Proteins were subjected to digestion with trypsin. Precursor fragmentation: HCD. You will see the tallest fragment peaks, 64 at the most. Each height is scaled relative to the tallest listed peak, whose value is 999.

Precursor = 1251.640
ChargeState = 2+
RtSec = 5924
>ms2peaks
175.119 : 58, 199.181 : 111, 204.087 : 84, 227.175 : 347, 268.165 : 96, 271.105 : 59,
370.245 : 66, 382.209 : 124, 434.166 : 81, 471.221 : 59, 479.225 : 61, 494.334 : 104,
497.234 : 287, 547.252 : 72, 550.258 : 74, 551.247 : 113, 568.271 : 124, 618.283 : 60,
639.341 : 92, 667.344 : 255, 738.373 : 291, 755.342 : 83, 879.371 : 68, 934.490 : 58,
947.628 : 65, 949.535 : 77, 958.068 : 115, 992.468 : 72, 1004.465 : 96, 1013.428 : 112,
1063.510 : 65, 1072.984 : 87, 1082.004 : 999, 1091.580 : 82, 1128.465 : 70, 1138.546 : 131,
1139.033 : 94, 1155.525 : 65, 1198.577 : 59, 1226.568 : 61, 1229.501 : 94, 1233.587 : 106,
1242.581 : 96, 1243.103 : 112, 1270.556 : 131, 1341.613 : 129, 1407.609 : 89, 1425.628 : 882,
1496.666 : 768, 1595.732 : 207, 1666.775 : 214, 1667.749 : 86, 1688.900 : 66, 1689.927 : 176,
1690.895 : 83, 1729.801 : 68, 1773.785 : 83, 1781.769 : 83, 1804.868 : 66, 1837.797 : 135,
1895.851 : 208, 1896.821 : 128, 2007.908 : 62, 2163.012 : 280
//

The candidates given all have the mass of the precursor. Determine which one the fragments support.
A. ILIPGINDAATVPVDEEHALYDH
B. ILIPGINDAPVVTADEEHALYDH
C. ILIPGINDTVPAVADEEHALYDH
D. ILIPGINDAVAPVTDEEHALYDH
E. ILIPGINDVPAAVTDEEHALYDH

The answer is D.

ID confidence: 90%
Ions assigned: y20(2+) = 1082.00; y12 = 1425.63; y13 = 1496.67; b2 = 227.18; internal PGIND = 497.23; y20 = 2163.01; y15 = 1666.78; y17 = 1895.85; y14 = 1595.73; y21(2+) = 1138.55; internal PGIN = 382.21; internal PGINDA = 568.27; y8 = 1013.43; precursor-NH3(2+) = 1243.10; a2 = 199.18; b5 = 494.33; internal IPG = 268.17; y10 = 1229.50; y12-H2O = 1407.61; y20-H2O(2+) = 1072.98; y6 = 755.34; y16 = 1781.77; y3 = 434.17; y4 = 547.25; y9 = 1128.47; y5 = 618.28; y2 = 271.11; b18-NH3(2+) = 934.49